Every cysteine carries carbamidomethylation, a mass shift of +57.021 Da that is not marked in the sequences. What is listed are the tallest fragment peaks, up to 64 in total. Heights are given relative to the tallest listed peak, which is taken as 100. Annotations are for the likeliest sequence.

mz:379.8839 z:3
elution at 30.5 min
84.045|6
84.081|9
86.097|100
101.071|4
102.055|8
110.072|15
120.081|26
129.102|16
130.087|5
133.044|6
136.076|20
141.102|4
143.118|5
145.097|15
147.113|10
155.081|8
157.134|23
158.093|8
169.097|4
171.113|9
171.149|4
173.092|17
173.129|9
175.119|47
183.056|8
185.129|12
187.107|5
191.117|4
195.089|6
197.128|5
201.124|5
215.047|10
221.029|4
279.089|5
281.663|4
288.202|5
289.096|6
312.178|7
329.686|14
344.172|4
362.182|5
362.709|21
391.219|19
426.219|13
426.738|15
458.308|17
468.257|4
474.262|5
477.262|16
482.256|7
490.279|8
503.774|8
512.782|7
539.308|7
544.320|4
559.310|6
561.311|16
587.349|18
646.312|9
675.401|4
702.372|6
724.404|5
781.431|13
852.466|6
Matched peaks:
- 175.12: y1 +R
- 288.20: y2 +L
- 458.31: y4 +GI
- 587.35: y5 +E
- 724.40: y6 +H
- 362.71: y6^2
- 781.43: y7 +G
- 391.22: y7^2
- 852.47: y8 +A
- 426.74: y8^2
- 477.26: y9^2 +T
- 512.78: y10^2 +A
- 185.13: b2 +LA
- 158.09: y1-NH3
- 468.26: y9-H2O^2
- 503.77: y10-H2O^2
- 157.13: a2
- 143.12: int GI-CO
- 145.10: int AT-CO
- 155.08: int AT-H2O
- 171.11: int GI
- 173.09: int AT
- 195.09: int GH
- 84.05: imm(E-H2O)
- 86.10: imm(L/I)
- 102.06: imm(E)
- 110.07: imm(H)
Interpretation: LATAGHEGILR
Match probability: 0.99
Modified residues: none; Elemental formula: C49H84N16O15; Matched intensity: 60%; Bonds covered: 9 of 10; Protein: Serine-threonine kinase receptor-associated protein (Esi_0076_0107, D8LST9); Location: 120-130; Taxon: Ectocarpus siliculosus; Order not shown by the fragments: G8-I9

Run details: The specimen is from Ectocarpus siliculosus. The sample: strain: Ec32; material: histones from isolated nuclei; extract: acid-extracted histones, SDS-PAGE gel band, protease digest. Digestion enzyme: trypsin. For these measurements the instrument was Q Exactive HF-X and fragmentation was done by HCD.